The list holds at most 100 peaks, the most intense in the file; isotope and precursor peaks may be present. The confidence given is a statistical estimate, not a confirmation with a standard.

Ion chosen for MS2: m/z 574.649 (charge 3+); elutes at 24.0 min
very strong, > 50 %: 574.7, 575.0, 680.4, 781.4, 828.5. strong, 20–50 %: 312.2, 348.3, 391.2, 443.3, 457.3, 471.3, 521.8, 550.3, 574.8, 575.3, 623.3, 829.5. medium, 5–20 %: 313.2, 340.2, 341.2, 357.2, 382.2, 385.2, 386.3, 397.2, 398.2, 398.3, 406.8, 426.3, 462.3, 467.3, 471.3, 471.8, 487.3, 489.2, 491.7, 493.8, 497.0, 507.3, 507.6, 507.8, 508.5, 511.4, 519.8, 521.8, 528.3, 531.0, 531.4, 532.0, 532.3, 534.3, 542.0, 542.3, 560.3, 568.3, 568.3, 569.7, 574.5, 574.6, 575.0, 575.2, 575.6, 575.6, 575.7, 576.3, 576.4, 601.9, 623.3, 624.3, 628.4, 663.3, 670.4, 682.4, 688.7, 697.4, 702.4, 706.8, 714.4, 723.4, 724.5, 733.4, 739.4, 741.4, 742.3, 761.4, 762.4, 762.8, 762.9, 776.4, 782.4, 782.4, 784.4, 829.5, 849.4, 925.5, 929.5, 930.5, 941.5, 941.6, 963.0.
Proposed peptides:
- KRILEMGITGPEGHAL: secure, 99%
Mods: none | Chemical formula: C75H128N22O22S | Monoisotopic mass: 1720.9294 Da | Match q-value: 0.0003 | Taxon: Homo sapiens | Peptide ends: one end was not made by the enzyme | Order taken from the database: K1-I3, E5-G7, P11-E12, H14-L16
Peaks accounted for:
y6(2+): 312.2
y3: 340.2
b9(3+): 348.3
y8(2+): 391.2
y4: 397.2
b3: 398.3
b8(2+): 471.3
b4: 511.4
b9(2+): 521.8
b10(2+): 550.3
y6: 623.3
y7: 680.4
y8: 781.4
y8 iso1: 782.4
b7: 828.5
b7 iso1: 829.5
b8: 941.6

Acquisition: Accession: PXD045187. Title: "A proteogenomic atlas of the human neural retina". Organism: Homo sapiens. Experimental condition: material: neural retina; clinical group: healthy (no visual impairment). Proteolysis: chymotrypsin. Data were collected on timsTOF Pro 2. The fragment scans are low resolution (about ±0.5 m/z).